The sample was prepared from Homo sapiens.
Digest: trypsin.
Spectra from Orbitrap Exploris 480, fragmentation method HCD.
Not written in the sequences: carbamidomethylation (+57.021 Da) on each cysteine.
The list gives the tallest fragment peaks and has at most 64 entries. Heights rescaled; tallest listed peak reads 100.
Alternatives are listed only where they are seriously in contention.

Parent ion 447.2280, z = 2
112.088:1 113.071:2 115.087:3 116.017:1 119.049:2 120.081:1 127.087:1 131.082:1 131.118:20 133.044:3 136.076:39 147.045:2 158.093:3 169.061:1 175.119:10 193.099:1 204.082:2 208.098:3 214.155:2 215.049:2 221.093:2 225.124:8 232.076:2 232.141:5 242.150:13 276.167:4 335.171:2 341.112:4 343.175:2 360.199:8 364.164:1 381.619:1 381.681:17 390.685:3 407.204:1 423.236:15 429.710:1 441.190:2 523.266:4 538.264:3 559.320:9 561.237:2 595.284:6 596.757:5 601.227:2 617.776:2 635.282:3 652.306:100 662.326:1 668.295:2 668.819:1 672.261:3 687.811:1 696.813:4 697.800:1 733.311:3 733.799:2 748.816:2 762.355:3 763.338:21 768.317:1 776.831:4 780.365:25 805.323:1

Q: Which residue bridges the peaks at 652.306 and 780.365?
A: The two peaks differ by 128.059; this matches glutamine (Q), residue mass 128.059.

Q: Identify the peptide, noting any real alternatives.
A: IQGGDFTR
Probability: 99%
Also possible: none

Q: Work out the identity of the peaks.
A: 112.088 -> immonium R-NH3, 120.081 -> immonium F, 158.093 -> y1-NH3+, 175.119 -> y1+, 214.155 -> a2+, 225.124 -> b2-NH3+, 242.150 -> b2+, 276.167 -> y2+, 381.681 -> y7-H2O++, 390.685 -> y7++, 423.236 -> y3+, 538.264 -> y4+, 595.284 -> y5+, 635.282 -> y6-NH3+, 652.306 -> y6+, 762.355 -> y7-H2O+, 763.338 -> y7-NH3+, 780.365 -> y7+

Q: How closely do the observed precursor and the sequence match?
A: Theory gives m/z 447.2274; the error is then +1.3 ppm.

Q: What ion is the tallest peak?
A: The ion observed at m/z 652.306 is y6+. It represents the last 6 residues (GGDFTR), charge 1+.